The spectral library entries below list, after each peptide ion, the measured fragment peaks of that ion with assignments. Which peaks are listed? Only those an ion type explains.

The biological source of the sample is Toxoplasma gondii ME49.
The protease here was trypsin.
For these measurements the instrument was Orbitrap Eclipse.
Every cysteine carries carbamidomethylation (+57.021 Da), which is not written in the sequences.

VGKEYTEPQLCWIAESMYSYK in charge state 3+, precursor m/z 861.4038
129.10;13 [a(2)]
136.08;12 [immonium Y]
147.11;6 [y(1)]
159.09;20 [immonium W]
186.12;7 [int(GK)]
226.12;18 [int(PQ)]
339.20;6 [int(PQL)]
397.21;16 [y(3)]
444.21;6 [b(8)-NH3 2+]
516.75;8 [b(9) 2+]
560.27;10 [y(4)]
673.29;9 [y(5)-H2O]
678.35;7 [b(6)]
691.31;8 [y(5)]
778.35;24 [y(6)]
789.38;7 [b(7)-H2O]
807.39;32 [b(7)]
888.41;11 [y(14) 2+]
907.39;26 [y(7)]
978.43;100 [y(8)]
1032.51;19 [b(9)]
1091.51;44 [y(9)]
1145.58;12 [b(10)]
1277.59;31 [y(10)]
1305.64;10 [b(11)]
1437.61;27 [y(11)]
1550.69;9 [y(12)]
Probability: 99%

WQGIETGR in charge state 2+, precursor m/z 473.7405
84.04;15 [immonium E-H2O]
86.10;48 [immonium L/I]
101.07;21 [immonium Q]
112.09;7 [immonium R-NH3]
158.09;9 [y(1)-NH3]
159.09;75 [immonium W]
175.12;33 [y(1)]
215.11;11 [y(2)-NH3]
232.14;22 [y(2)]
298.12;16 [b(2)-NH3]
315.15;6 [b(2)]
333.19;13 [y(3)]
371.70;9 [y(7)-H2O 2+]
462.23;14 [y(4)]
575.31;7 [y(5)]
615.31;8 [y(6)-NH3]
632.34;100 [y(6)]
742.39;6 [y(7)-H2O]
743.37;74 [y(7)-NH3]
760.40;30 [y(7)]
Probability: 99%

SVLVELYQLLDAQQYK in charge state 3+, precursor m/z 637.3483
129.10;16 [y(1)-H2O]
136.08;68 [immonium Y]
147.11;12 [y(1)]
159.11;87 [a(2)]
185.17;23 [int(VL-CO)]
187.11;49 [b(2)]
213.16;25 [int(VL)]
227.18;13 [int(LL)]
229.12;17 [int(VE)]
292.13;25 [int(YQ)]
300.19;36 [b(3)]
310.17;17 [y(2)]
342.20;36 [int(LVE)]
438.24;19 [y(3)]
549.27;19 [y(4)-NH3]
623.39;19 [b(6)-H2O]
752.36;100 [y(6)]
865.44;63 [y(7)]
978.53;51 [y(8)]
Probability: 99%